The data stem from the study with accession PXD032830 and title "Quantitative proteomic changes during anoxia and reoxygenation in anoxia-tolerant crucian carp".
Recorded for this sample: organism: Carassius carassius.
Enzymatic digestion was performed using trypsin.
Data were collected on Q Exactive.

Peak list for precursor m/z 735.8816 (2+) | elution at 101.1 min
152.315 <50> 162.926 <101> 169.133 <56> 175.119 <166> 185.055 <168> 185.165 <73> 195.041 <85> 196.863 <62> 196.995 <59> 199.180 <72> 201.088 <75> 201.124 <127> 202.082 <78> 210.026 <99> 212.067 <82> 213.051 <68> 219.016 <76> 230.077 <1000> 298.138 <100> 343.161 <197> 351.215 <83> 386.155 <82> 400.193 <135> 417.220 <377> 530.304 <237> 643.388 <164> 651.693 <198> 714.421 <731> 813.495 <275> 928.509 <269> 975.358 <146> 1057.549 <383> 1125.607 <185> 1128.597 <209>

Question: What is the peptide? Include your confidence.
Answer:
* DNLAEDVALLNQR | almost certain, 99%

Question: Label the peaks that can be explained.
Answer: b2 230.08 | y6 714.42 | y9 1057.55 | y3 417.22 | y7 813.50 | y8 928.51 | y4 530.30 | y10 1128.60 | b3 343.16 | y1 175.12 | y5 643.39 | y3-NH3 400.19 | b2-H2O 212.07 | a2 202.08 | internal AE 201.09 | b2-NH3 213.05

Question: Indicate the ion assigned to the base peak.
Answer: m/z 230.077 corresponds to b2, i.e. the first 2 residues (DN), charge 1+.

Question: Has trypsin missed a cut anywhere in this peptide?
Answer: Zero.

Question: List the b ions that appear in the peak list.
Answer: b2 and b3.